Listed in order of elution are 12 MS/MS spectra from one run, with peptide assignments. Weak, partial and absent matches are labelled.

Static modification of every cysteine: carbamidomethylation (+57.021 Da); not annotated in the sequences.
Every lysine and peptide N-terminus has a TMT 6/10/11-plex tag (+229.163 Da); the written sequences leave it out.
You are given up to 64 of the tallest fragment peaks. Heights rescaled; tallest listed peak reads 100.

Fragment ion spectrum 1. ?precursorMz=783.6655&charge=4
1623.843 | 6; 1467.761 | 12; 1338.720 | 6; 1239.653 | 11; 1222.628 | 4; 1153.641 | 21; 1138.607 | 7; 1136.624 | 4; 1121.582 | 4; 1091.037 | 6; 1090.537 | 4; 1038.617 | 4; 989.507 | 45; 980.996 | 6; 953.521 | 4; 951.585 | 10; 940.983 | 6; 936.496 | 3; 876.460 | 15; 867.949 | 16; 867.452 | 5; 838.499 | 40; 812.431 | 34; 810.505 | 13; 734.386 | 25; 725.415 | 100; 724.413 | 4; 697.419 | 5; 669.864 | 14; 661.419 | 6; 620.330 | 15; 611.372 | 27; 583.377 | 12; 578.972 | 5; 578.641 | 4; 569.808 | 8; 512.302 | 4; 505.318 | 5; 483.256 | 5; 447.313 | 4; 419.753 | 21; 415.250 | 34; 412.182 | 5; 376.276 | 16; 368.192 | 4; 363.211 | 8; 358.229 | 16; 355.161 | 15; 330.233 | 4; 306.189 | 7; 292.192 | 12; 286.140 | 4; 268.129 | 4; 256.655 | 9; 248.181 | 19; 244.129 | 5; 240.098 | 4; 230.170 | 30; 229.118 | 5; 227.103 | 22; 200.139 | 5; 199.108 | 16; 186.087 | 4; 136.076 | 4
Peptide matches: {"QGPVNLLSDPEQGVEVTGQYEREK via the M+1 peak": "99%"}
Elemental formula: C130[13C]8H222N34[15N]2O46
Calculated mass: 3129.6348 Da
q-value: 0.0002
Fragment assignments: [(136.076, "immonium Y"), (186.087, "int. QG"), (199.108, "int. PE-CO"), (227.103, "int. PE"), (229.118, "int. VE"), (230.170, "cleaved tag"), (268.129, "int. GVE-H2O"), (286.140, "int. GVE"), (330.233, "a1"), (355.161, "int. PEQ"), (358.229, "b1"), (368.192, "int. GPVN"), (376.276, "y1"), (412.182, "int. PEQG"), (415.250, "b2"), (505.318, "y2"), (512.302, "b3"), (569.808, "y7++"), (583.377, "a4"), (611.372, "b4"), (620.330, "y8++"), (661.419, "y3"), (669.864, "y9++"), (697.419, "a5"), (725.415, "b5"), (734.386, "y10++"), (810.505, "a6"), (812.431, "y12++"), (838.499, "b6"), (867.452, "y13-H2O++"), (867.949, "y13-NH3++"), (876.460, "y13++"), (936.496, "y5-NH3"), (940.983, "y14++"), (951.585, "b7"), (953.521, "y5"), (980.996, "y15-NH3++"), (989.507, "y15++"), (1038.617, "b8"), (1090.537, "y17++"), (1091.037, "y17++ M+1"), (1121.582, "y7-NH3"), (1136.624, "b9-NH3"), (1138.607, "y7"), (1153.641, "b9"), (1222.628, "y8-NH3"), (1239.653, "y8"), (1338.720, "y9"), (1467.761, "y10"), (1623.843, "y12")]

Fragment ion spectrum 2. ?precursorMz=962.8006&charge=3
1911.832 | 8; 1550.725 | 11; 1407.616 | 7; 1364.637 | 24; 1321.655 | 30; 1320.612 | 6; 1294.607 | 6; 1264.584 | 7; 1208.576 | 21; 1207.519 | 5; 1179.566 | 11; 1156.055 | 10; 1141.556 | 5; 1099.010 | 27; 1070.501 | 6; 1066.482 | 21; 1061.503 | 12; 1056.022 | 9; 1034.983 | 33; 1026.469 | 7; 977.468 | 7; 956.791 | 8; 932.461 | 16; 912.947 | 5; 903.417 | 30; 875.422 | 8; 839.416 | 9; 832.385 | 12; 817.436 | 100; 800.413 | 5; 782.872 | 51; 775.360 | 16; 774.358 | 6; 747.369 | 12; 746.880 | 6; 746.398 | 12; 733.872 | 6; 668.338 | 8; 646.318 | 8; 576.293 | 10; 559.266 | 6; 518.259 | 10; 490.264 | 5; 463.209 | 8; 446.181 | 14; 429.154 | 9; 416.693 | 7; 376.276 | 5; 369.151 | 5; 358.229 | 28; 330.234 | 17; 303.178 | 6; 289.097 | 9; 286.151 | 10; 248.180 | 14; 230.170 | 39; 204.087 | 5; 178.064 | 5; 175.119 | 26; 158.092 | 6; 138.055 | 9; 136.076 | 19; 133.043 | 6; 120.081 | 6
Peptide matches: {"QCQEGAYLRNDIFEDAGILCQR via the M+1 peak": "99%"}
Elemental formula: C119[13C]4H194N35[15N]O40S2
Calculated mass: 2884.3799 Da
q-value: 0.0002
Fragment assignments: [(120.081, "immonium F"), (133.043, "immonium C(cam)"), (136.076, "immonium Y"), (158.092, "y1-NH3"), (175.119, "y1"), (230.170, "cleaved tag"), (286.151, "y2-NH3"), (289.097, "int. CQ"), (303.178, "y2"), (330.234, "a1"), (358.229, "b1"), (446.181, "y3-NH3"), (463.209, "y3"), (490.264, "a2"), (518.259, "b2"), (559.266, "y4-NH3"), (576.293, "y4"), (646.318, "b3"), (668.338, "b9++"), (746.398, "y6"), (747.369, "a4"), (774.358, "b11-NH3++"), (775.360, "b4"), (782.872, "b11++"), (800.413, "y7-NH3"), (817.436, "y7"), (832.385, "b5"), (839.416, "b12++"), (875.422, "a6"), (903.417, "b6"), (912.947, "b13++"), (932.461, "y8"), (956.791, "precursor-NH3+++"), (977.468, "b14++"), (1026.469, "b15-NH3++"), (1034.983, "b15++"), (1056.022, "y18++"), (1061.503, "y9"), (1066.482, "b7"), (1070.501, "b16++"), (1099.010, "b17++"), (1179.566, "b8"), (1208.576, "y10"), (1264.584, "y21++"), (1321.655, "y11"), (1550.725, "y13")]

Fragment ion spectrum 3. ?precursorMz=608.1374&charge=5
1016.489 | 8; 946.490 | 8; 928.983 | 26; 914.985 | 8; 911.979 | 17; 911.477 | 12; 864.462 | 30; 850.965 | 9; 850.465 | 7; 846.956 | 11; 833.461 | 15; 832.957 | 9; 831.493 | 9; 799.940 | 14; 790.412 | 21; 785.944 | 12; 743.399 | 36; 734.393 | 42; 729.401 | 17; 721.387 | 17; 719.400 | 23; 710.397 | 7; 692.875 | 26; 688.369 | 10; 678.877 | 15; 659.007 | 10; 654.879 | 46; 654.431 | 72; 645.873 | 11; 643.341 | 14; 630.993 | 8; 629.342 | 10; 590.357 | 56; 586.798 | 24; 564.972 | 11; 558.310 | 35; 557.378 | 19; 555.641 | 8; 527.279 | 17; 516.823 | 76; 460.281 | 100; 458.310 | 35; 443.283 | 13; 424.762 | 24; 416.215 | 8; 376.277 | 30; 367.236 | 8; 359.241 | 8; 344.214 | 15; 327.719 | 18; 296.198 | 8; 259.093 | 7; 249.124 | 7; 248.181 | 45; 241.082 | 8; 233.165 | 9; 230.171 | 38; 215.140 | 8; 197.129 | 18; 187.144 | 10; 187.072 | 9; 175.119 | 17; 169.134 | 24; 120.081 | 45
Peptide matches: {"NVDTNQDRLVTLEEFLASTQRK via the M+1 peak": "99%"}
Elemental formula: C125[13C]8H221N35[15N]2O43
Calculated mass: 3034.6453 Da
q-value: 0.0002
Fragment assignments: [(120.081, "immonium F"), (187.144, "int. TL-CO"), (197.129, "int. TL-H2O"), (215.140, "int. TL"), (230.171, "cleaved tag"), (241.082, "int. EE-H2O"), (259.093, "int. EE"), (344.214, "b1"), (376.277, "y1"), (424.762, "y5++"), (443.283, "b2"), (460.281, "y6++"), (516.823, "y7++"), (558.310, "b3"), (586.798, "b8++"), (590.357, "y8++"), (643.341, "b9++"), (645.873, "y9-H2O++"), (654.879, "y9++"), (692.875, "b10++"), (710.397, "y10-H2O++"), (719.400, "y10++"), (734.393, "b11-H2O++"), (743.399, "b11++"), (799.940, "b12++"), (831.493, "y5-NH3"), (864.462, "b13++"), (928.983, "b14++"), (1016.489, "b7")]

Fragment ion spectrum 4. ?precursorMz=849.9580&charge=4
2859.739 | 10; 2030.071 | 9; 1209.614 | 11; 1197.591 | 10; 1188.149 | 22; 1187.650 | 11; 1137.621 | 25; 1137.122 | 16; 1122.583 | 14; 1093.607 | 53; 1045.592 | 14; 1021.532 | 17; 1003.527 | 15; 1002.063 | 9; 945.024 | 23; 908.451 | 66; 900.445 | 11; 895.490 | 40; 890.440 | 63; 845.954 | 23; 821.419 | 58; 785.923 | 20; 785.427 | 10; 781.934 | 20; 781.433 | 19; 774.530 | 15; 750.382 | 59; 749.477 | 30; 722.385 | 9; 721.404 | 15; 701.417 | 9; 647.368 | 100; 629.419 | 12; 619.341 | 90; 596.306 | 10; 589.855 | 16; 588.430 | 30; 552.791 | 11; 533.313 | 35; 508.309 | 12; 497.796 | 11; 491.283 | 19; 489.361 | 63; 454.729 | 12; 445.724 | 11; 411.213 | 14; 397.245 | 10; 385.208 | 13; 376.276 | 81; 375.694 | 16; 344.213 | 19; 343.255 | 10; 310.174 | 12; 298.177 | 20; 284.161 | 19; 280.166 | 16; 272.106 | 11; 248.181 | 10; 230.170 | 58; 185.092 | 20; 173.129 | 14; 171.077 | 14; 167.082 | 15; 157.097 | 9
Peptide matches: {"NFQMASITSPSLVVECGGERVESVVIK via the M+2 peak": "99%"}
Elemental formula: C142[13C]8H250N36[15N]2O46S2
Calculated mass: 3393.8042 Da
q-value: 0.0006
Fragment assignments: [(157.097, "int. SP-CO"), (167.082, "int. SP-H2O"), (185.092, "int. SP"), (230.170, "cleaved tag"), (280.166, "int. PSL-H2O"), (298.177, "int. PSL"), (344.213, "b1"), (376.276, "y1"), (385.208, "int. SPSL"), (397.245, "int. PSLV"), (489.361, "y2"), (491.283, "b2"), (588.430, "y3"), (619.341, "b3"), (701.417, "y11++"), (722.385, "a4"), (750.382, "b4"), (774.530, "y5"), (781.433, "y12++"), (781.934, "y12++ M+1"), (821.419, "b5"), (845.954, "y13++"), (890.440, "b6-H2O"), (895.490, "y14++"), (908.451, "b6"), (945.024, "y15++"), (1003.527, "b7-H2O"), (1021.532, "b7"), (1093.607, "y18++"), (1122.583, "b8"), (1137.122, "y19++"), (1137.621, "y19++ M+1"), (1187.650, "y20++"), (1188.149, "y20++ M+1"), (1209.614, "b9")]

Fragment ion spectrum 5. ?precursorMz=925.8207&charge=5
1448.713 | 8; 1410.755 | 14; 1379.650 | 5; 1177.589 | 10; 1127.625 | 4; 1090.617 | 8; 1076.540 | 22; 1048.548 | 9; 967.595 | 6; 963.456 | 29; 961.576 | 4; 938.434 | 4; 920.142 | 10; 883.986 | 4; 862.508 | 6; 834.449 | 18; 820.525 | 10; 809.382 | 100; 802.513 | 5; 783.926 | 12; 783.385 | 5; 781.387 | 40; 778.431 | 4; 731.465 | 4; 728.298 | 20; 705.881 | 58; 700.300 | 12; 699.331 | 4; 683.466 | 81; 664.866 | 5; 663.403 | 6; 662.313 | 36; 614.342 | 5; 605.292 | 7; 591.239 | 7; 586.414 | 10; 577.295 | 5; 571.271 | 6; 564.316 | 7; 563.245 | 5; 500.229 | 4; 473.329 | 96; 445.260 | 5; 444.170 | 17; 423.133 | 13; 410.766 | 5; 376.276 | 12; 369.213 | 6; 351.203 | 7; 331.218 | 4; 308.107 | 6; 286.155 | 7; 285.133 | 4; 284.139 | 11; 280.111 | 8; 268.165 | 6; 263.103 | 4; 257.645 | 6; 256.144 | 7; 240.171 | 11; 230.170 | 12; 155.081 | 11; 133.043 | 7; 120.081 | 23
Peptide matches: {"TNCGFPGITSDQCFDNGCCFDSSVTGVPWCFHPLPK via the M+2 peak": "75%", "TNCGFPGITSDQCFDN(deam)GCCFDSSVTGVPWCFHPLPK via the M+1 peak": "20%"}
The 1 Da shift has two readings: isotope or deamidation.
Fragment assignments (top candidate): [(120.081, "immonium F"), (133.043, "immonium C(cam)"), (155.081, "int. PG"), (230.170, "cleaved tag"), (256.144, "int. PW-CO"), (263.103, "int. FD"), (268.165, "int. PGI"), (280.111, "int. CF-CO"), (284.139, "int. PW"), (285.133, "int. FH"), (308.107, "int. CF"), (331.218, "b1"), (369.213, "int. PGIT"), (376.276, "y1"), (410.766, "y5++"), (423.133, "int. CFD"), (444.170, "int. PWC"), (445.260, "b2"), (473.329, "y2"), (564.316, "y7++"), (571.271, "int. PGITSD"), (577.295, "a3"), (586.414, "y3"), (591.239, "int. PWCF"), (605.292, "b3"), (662.313, "b4"), (683.466, "y4"), (705.881, "y9++"), (728.298, "int. PWCFH"), (781.387, "a5"), (783.926, "y11++"), (809.382, "b5"), (820.525, "y5"), (834.449, "y12++"), (883.986, "y13++"), (963.456, "b7"), (967.595, "y6"), (1048.548, "a8"), (1076.540, "b8"), (1127.625, "y7"), (1177.589, "b9"), (1379.650, "b11"), (1410.755, "y9")]

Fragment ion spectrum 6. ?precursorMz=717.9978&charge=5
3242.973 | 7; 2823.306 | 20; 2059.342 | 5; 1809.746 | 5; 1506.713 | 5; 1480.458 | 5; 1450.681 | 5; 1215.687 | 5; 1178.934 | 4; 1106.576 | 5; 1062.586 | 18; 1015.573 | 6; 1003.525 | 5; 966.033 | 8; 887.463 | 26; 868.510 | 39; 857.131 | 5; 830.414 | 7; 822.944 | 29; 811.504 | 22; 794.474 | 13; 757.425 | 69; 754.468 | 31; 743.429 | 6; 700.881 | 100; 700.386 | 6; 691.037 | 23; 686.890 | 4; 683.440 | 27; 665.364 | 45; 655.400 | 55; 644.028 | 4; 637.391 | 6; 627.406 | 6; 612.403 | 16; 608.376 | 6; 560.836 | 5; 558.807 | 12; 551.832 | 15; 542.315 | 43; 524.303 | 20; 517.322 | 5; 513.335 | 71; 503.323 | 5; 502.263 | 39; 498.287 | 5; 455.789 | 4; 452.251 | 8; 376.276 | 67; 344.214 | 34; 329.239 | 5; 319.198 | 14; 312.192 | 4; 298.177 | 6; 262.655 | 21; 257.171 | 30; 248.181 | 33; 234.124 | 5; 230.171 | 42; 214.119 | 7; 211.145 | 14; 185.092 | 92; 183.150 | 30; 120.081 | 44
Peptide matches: {"NPTIVNFPITNVDLREYLSEEVQAVHK via the M+2 peak": "98%"}
Elemental formula: C156[13C]8H261N39[15N]2O48
Calculated mass: 3582.9452 Da
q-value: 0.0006
Fragment assignments: [(120.081, "immonium F"), (183.150, "int. PI-CO"), (211.145, "int. PI"), (214.119, "int. VN"), (230.171, "cleaved tag"), (257.171, "y2++"), (312.192, "int. PTI"), (344.214, "b1"), (376.276, "y1"), (455.789, "y6++"), (513.335, "y2"), (524.303, "b3-H2O"), (542.315, "b3"), (612.403, "y3"), (627.406, "a4"), (637.391, "b4-H2O"), (644.028, "y14+++"), (655.400, "b4"), (683.440, "y4"), (754.468, "b5"), (794.474, "y5-NH3"), (811.504, "y5"), (857.131, "y20+++"), (868.510, "b6"), (1015.573, "b7")]

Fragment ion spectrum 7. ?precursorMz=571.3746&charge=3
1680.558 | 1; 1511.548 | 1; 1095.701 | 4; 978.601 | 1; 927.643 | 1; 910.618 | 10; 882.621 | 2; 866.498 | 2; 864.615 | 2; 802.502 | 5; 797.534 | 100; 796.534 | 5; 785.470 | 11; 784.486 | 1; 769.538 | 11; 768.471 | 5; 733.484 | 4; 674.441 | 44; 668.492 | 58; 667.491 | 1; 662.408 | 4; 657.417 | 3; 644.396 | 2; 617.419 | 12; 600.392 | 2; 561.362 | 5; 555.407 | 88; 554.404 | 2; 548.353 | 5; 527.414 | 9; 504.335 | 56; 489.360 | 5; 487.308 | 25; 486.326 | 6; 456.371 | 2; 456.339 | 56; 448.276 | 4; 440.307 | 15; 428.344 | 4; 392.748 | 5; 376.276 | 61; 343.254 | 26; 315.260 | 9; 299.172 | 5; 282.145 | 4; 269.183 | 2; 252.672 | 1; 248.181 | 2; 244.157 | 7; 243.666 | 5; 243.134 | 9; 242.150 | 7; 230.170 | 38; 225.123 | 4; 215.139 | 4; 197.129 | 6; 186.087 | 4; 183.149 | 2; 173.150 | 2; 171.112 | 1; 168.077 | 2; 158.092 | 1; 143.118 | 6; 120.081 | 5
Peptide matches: {"LLVLELQGLQK": "99%"}
Elemental formula: C74[13C]8H144N16[15N]2O20
Calculated mass: 1711.1013 Da
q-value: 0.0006
Fragment assignments: [(143.118, "int. GL-CO"), (158.092, "int. QG-CO"), (171.112, "int. GL"), (186.087, "int. QG"), (215.139, "int. LE-CO"), (225.123, "int. LE-H2O"), (230.170, "cleaved tag"), (242.150, "int. LQ"), (243.134, "int. LE"), (244.157, "y2-NH3++"), (252.672, "y2++"), (299.172, "int. LQG"), (315.260, "a1"), (343.254, "b1"), (376.276, "y1"), (428.344, "a2"), (456.339, "b2"), (486.326, "y2-H2O"), (487.308, "y2-NH3"), (504.335, "y2"), (527.414, "a3"), (555.407, "b3"), (600.392, "y3-NH3"), (617.419, "y3"), (657.417, "y4-NH3"), (668.492, "b4"), (674.441, "y4"), (769.538, "a5"), (785.470, "y5-NH3"), (797.534, "b5"), (802.502, "y5"), (882.621, "a6"), (910.618, "b6"), (1095.701, "b8")]

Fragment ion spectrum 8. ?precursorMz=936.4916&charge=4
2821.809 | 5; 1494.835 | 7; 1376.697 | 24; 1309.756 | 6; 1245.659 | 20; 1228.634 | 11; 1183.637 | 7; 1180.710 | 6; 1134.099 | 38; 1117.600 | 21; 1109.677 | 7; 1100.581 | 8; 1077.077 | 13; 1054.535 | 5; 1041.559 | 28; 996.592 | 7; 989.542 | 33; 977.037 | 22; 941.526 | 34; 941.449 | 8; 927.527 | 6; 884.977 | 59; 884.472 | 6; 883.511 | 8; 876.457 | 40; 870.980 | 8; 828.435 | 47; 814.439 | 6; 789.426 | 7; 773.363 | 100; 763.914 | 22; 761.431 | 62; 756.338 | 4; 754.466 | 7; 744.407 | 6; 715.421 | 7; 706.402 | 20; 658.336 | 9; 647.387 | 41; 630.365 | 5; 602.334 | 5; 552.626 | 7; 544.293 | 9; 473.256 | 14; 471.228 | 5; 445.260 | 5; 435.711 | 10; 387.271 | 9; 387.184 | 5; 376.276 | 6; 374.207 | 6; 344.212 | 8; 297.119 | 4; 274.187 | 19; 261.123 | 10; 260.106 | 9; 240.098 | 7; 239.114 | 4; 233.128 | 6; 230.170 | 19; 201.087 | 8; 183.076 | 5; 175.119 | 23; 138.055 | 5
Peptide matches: {"NEANDPALKDELLAEANVMQQLDNPYIVR via the M+1 peak": "99%"}
Elemental formula: C157[13C]8H267N41[15N]2O53S
Calculated mass: 3740.9449 Da
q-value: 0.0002
Fragment assignments: [(175.119, "y1"), (183.076, "int. EA-H2O"), (201.087, "int. EA"), (230.170, "cleaved tag"), (233.128, "int. PY-CO"), (260.106, "int. MQ"), (261.123, "int. PY"), (274.187, "y2"), (344.212, "b1"), (374.207, "int. PYI"), (387.271, "y3"), (445.260, "a2"), (473.256, "b2"), (544.293, "b3"), (602.334, "int. KDE"), (630.365, "y5-NH3"), (647.387, "y5"), (658.336, "b4"), (706.402, "b9++"), (715.421, "int. LKDE"), (744.407, "y6-NH3"), (754.466, "int. PALKD"), (756.338, "b5-NH3"), (761.431, "y6"), (763.914, "b10++"), (773.363, "b5"), (828.435, "b11++"), (876.457, "y7"), (883.511, "int. PALKDE"), (884.977, "b12++"), (941.449, "b7"), (941.526, "b13++"), (977.037, "b14++"), (989.542, "y8"), (1041.559, "b15++"), (1054.535, "b8"), (1077.077, "b16++"), (1100.581, "y9-NH3"), (1117.600, "y9"), (1134.099, "b17++"), (1183.637, "b18++"), (1228.634, "y10-NH3"), (1245.659, "y10"), (1376.697, "y11")]

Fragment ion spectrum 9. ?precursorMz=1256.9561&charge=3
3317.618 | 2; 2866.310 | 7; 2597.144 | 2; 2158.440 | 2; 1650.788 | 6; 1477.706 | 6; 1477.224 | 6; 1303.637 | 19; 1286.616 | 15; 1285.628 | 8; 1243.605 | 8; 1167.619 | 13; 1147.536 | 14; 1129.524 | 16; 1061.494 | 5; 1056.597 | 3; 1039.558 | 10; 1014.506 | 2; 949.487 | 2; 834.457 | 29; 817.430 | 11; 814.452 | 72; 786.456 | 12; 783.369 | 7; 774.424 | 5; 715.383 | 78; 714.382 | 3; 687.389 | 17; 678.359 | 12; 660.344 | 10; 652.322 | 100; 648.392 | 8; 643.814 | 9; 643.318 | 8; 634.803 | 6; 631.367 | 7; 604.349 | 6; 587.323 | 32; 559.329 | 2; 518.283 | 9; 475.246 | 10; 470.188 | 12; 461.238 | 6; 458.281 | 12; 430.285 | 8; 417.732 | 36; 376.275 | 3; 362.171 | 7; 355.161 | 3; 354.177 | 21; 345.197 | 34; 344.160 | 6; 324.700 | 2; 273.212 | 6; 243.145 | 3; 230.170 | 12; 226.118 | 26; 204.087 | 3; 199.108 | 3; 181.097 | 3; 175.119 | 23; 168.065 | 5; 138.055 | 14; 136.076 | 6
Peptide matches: {"DIEQVPQQPTYVQALFDFDPQEDGELGFRR via the M+2 peak": "85%", "DIEQVPQQPTYVQ(deam)ALFDFDPQEDGELGFRR via the M+1 peak": "5%"}
The 1 Da shift has two readings: isotope or deamidation.
Elemental formula: C166[13C]4H253N42[15N]O54
Calculated mass: 3765.8478 Da
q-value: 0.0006
Fragment assignments (top candidate): [(136.076, "immonium Y"), (175.119, "y1"), (181.097, "int. PT-H2O"), (199.108, "int. PT"), (226.118, "int. PQ"), (230.170, "cleaved tag"), (324.700, "y5++"), (344.160, "int. PTY-H2O"), (345.197, "b1"), (354.177, "int. PQQ"), (355.161, "int. PQE"), (362.171, "int. PTY"), (417.732, "y7++"), (430.285, "a2"), (458.281, "b2"), (461.238, "int. PTYV"), (470.188, "int. DPQE"), (475.246, "y8++"), (518.283, "y4-NH3"), (559.329, "a3"), (587.323, "b3"), (631.367, "y5-NH3"), (643.318, "y11-H2O++"), (643.814, "y11-NH3++"), (648.392, "y5"), (652.322, "y11++"), (687.389, "a4"), (715.383, "b4"), (783.369, "y13++"), (786.456, "a5"), (814.452, "b5"), (817.430, "y7-NH3"), (834.457, "y7"), (949.487, "y8"), (1039.558, "b7"), (1061.494, "y9-NH3"), (1167.619, "b8"), (1285.628, "y11-H2O"), (1286.616, "y11-NH3"), (1303.637, "y11")]

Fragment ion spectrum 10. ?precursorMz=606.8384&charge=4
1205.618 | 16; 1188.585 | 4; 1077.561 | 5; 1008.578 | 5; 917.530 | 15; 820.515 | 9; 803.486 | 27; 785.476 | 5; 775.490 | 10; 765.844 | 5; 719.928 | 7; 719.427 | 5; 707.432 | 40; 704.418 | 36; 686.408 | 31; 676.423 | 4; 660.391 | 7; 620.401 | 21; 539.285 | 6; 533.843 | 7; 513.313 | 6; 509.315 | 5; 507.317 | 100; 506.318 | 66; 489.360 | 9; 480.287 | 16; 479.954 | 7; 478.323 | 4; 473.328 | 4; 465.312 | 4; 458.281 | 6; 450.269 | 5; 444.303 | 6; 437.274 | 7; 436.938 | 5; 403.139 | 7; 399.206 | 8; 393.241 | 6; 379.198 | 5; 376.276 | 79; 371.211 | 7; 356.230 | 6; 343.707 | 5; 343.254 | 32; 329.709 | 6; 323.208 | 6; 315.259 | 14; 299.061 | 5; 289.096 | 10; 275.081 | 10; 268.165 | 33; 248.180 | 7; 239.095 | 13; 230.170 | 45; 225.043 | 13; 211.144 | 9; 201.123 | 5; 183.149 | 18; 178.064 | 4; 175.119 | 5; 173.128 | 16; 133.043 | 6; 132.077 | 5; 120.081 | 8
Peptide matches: {"IYPTVNCQPLGMISLMK via the M+1 peak": "99%"}
Elemental formula: C103[13C]8H185N23[15N]2O28S3
Calculated mass: 2422.3192 Da
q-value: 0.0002
Fragment assignments: [(133.043, "immonium C(cam)"), (173.128, "int. TV-CO"), (183.149, "int. PL-CO"), (201.123, "int. TV"), (211.144, "int. PL"), (230.170, "cleaved tag"), (268.165, "int. PLG"), (275.081, "int. NC"), (289.096, "int. CQ"), (315.259, "a1"), (343.254, "b1"), (376.276, "y1"), (399.206, "int. PLGM"), (403.139, "int. NCQ"), (478.323, "a2"), (506.318, "b2"), (507.317, "y2"), (620.401, "y3"), (676.423, "a4"), (686.408, "b4-H2O"), (704.418, "b4"), (707.432, "y4"), (775.490, "a5"), (785.476, "b5-H2O"), (803.486, "b5"), (820.515, "y5"), (917.530, "b6"), (1008.578, "y7"), (1077.561, "b7"), (1188.585, "b8-NH3"), (1205.618, "b8")]

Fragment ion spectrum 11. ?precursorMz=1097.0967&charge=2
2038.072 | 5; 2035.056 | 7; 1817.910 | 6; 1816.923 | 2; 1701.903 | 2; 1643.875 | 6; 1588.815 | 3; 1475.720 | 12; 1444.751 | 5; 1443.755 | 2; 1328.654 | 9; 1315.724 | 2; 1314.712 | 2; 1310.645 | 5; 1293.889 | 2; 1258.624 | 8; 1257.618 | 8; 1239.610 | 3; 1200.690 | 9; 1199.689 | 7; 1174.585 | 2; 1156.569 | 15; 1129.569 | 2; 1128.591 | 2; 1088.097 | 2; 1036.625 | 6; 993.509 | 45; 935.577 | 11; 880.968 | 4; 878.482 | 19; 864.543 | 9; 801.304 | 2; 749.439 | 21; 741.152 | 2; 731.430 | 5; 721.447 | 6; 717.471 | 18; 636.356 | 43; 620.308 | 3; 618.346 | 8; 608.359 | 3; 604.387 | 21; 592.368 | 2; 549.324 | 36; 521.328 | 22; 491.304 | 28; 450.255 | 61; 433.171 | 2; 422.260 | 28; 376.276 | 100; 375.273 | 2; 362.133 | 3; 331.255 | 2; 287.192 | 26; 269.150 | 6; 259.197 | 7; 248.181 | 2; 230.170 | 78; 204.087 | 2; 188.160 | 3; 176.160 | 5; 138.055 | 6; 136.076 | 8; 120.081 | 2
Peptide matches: {"GYVSLEDYTAFLIDK via the M+1 peak": "99%"}
Elemental formula: C97[13C]8H160N18[15N]2O30
Calculated mass: 2191.1818 Da
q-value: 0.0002
Fragment assignments: [(120.081, "immonium F"), (136.076, "immonium Y"), (230.170, "cleaved tag"), (259.197, "a1"), (287.192, "b1"), (376.276, "y1"), (422.260, "a2"), (450.255, "b2"), (491.304, "y2"), (521.328, "a3"), (549.324, "b3"), (604.387, "y3"), (608.359, "a4"), (618.346, "b4-H2O"), (636.356, "b4"), (717.471, "y4"), (721.447, "a5"), (731.430, "b5-H2O"), (749.439, "b5"), (864.543, "y5"), (878.482, "b6"), (935.577, "y6"), (993.509, "b7"), (1036.625, "y7"), (1156.569, "b8"), (1199.689, "y8"), (1200.690, "y8 M+1"), (1239.610, "b9-H2O"), (1257.618, "b9"), (1258.624, "b9 M+1"), (1310.645, "b10-H2O"), (1314.712, "y9"), (1315.724, "y9 M+1"), (1328.654, "b10"), (1443.755, "y10"), (1444.751, "y10 M+1"), (1475.720, "b11"), (1588.815, "b12"), (1643.875, "y12"), (1701.903, "b13"), (1816.923, "b14")]

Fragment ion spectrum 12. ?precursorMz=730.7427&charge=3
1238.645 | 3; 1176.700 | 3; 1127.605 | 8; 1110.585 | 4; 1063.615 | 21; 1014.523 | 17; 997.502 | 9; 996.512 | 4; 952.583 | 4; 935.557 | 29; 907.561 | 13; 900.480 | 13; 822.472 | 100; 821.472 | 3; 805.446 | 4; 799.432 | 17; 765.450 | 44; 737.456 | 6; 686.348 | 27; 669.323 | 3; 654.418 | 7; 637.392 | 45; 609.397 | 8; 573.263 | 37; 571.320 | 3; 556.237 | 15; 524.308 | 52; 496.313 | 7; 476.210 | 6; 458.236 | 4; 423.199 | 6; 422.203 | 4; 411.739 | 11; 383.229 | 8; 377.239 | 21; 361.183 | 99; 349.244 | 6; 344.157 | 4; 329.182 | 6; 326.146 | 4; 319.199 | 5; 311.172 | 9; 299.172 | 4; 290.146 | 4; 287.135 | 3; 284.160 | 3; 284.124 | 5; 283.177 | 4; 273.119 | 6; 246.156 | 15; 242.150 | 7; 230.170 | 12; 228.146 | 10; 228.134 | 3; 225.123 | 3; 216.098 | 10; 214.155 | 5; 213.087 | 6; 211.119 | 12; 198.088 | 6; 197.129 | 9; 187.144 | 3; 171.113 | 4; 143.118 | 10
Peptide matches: {"FFLQGIQLNTILPDARD": "99%"}
Elemental formula: C98[13C]4H161N24[15N]O28
Calculated mass: 2189.2047 Da
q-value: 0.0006
Fragment assignments: [(143.118, "int. GI-CO"), (171.113, "int. GI"), (198.088, "int. NT-H2O"), (213.087, "int. PD"), (214.155, "int. LQ-CO"), (216.098, "int. NT"), (228.134, "int. LN"), (228.146, "int. AR"), (230.170, "cleaved tag"), (242.150, "int. LQ"), (273.119, "y2-NH3"), (284.124, "int. PDA"), (287.135, "y5++"), (290.146, "y2"), (299.172, "int. LQG"), (311.172, "int. LNT-H2O"), (329.182, "int. LNT"), (344.157, "y3-NH3"), (349.244, "a1"), (361.183, "y3"), (377.239, "b1"), (476.210, "y4"), (496.313, "a2"), (524.308, "b2"), (556.237, "y5-NH3"), (573.263, "y5"), (609.397, "a3"), (637.392, "b3"), (669.323, "y6-NH3"), (686.348, "y6"), (737.456, "a4"), (765.450, "b4"), (799.432, "y7"), (805.446, "b5-NH3"), (822.472, "b5"), (900.480, "y8"), (907.561, "a6"), (935.557, "b6"), (996.512, "y9-H2O"), (997.502, "y9-NH3"), (1014.523, "y9"), (1063.615, "b7"), (1110.585, "y10-NH3"), (1127.605, "y10"), (1176.700, "b8"), (1238.645, "y11-NH3")]

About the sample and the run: The sample comes from Homo sapiens. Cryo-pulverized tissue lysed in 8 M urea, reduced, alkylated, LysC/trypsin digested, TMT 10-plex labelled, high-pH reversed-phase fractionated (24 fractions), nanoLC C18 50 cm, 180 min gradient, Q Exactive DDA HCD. Experimental condition: material: lung tissue; clinical group: never-smoker lung adenocarcinoma without EGFR or ALK alteration; extract: tryptic peptides, high-pH reversed-phase fraction, global proteome; fraction: 4. Digested with trypsin. Fragmentation: HCD; instrument: Q Exactive.